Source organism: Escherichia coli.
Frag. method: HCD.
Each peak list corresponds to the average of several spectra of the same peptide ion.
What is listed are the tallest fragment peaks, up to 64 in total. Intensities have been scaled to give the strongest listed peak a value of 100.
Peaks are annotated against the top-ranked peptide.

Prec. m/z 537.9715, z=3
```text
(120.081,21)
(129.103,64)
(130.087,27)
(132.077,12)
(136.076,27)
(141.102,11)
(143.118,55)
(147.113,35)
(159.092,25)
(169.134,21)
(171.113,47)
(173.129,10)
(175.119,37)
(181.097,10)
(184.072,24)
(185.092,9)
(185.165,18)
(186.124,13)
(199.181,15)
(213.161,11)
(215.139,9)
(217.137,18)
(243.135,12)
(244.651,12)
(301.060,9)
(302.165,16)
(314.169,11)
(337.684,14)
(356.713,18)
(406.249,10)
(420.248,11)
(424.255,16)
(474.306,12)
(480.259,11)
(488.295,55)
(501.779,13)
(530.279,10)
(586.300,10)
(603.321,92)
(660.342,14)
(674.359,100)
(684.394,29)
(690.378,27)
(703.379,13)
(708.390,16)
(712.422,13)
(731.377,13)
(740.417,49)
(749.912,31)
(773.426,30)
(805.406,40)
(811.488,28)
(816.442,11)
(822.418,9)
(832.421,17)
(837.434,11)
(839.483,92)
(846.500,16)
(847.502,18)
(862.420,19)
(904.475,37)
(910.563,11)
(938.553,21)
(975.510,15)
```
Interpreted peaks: 674.359 y6; 839.483 b7; 603.321 y5; 740.417 b6; 175.119 y1; 749.912 y13²⁺; 773.426 y7; 684.394 y12²⁺; 811.488 a7; 938.553 b8; 217.137 a2; 302.165 y5²⁺; 337.684 y6²⁺; 712.422 a6; 910.563 a8; 420.248 b7²⁺; 314.169 b5²⁺; 586.300 y5-NH3; 530.279 b4
Proposed peptide: LMERPIVVANGK[+58.0055]AR 99%
Theoretical neutral mass: 1610.8926 Da
Explained intensity: 41%
From protein: Uncharacterized protein YfgD (yfgD, P76569)
Residues: 93-106
Species: Escherichia coli
Order not fixed by the main ion series: E3-R4, N10-A13